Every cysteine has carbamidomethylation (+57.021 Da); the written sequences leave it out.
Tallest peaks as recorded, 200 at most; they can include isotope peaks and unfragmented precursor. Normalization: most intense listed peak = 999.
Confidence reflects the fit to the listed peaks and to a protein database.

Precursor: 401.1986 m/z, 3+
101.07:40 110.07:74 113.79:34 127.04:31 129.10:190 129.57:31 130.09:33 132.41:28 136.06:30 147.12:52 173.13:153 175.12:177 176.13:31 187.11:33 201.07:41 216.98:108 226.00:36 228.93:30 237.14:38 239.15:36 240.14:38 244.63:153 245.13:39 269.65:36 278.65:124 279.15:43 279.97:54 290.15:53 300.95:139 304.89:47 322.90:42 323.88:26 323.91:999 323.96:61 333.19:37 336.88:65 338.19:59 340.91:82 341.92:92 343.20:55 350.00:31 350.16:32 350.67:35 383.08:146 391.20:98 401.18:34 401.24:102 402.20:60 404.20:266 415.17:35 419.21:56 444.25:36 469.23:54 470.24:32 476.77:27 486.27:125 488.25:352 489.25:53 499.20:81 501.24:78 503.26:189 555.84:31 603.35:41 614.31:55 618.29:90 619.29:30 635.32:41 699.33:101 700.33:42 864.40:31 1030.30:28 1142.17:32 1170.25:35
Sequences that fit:
1. TVHM[+15.9949]VDVNDR (confidence 99%)
PTMs: oxidation on M4; Molecular formula: C48H80N16O18S; Theoretical neutral mass: 1200.5557 Da; Bonds covered: 7 of 9; Observed mass: 1200.574 Da; Stretches of unproven order: T1-V2, M4-V5
Annotated peaks: 110.07 imm. H, 173.13 a2+, 175.12 y1+, 176.13 y1+ isotope, 290.15 y2+, 338.19 b3+, 350.16 b6++, 350.67 y6-NH3++, 404.20 y3+, 499.20 int. HM[+15.9949]VD, 501.24 y8++, 503.26 y4+, 618.29 y5+, 635.32 b6-CH4SO+, 699.33 b6+, 700.33 b6+ isotope, 864.40 y7+

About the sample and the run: The sample: material: bacterial cells; medium: meat simulation medium; time: exponential growth phase. Proteins were subjected to digestion with trypsin. Fragmentation: HCD; instrument: Q Exactive HF-X.